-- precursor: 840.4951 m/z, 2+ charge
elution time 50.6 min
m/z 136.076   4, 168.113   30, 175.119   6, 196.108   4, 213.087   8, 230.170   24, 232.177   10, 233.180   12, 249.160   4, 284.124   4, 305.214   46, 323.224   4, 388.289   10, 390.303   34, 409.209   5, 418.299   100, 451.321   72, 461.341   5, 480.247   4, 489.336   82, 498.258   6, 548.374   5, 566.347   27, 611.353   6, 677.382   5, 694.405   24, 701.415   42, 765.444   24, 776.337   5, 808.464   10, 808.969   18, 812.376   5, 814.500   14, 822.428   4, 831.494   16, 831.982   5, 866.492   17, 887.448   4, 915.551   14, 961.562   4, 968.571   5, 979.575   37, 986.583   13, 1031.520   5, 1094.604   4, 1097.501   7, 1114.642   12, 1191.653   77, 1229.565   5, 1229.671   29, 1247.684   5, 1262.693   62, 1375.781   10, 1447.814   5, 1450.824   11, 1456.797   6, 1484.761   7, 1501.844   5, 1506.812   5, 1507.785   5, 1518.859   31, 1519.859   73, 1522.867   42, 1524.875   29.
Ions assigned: 213.087 internal PD | 284.124 internal APD | 305.214 tag ion | 390.303 a1 | 418.299 b1 | 451.321 y1 | 461.341 a2 | 489.336 b2 | 498.258 internal PDLTA | 566.347 y2 | 677.382 y3-NH3 | 694.405 y3 | 701.415 b4 | 765.444 y4 | 814.500 b5 | 831.494 prec-H2O++ | 831.982 prec-NH3++ | 866.492 y5 | 915.551 b6 | 961.562 y6-H2O | 968.571 b7-H2O | 979.575 y6 | 986.583 b7 | 1094.604 y7 | 1114.642 b8 | 1191.653 y8 | 1229.671 b9 | 1262.693 y9
Interpretation: [+304.2071]-IAPDLTAQDK[+304.2071] (99%)
Modifications: a TMTpro tag on the N-terminus and a TMTpro tag on K10; Elemental formula: C62[13C]14H128N14[15N]4O23; Monoisotopic mass: 1678.9751 Da; Intensity explained: 65%; Bonds covered: 9 of 9; Protein match: Dihydroorotate dehydrogenase (quinone), mitochondrial (Dhodh, O35435); Protein's organism: Mus musculus

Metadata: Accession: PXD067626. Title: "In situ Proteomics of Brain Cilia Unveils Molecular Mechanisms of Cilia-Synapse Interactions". The sample is from Mus musculus. Sample conditions: extract: streptavidin-enriched biotinylated proteins; fraction: fraction 6. The proteins had been digested by trypsin. These are HCD spectra.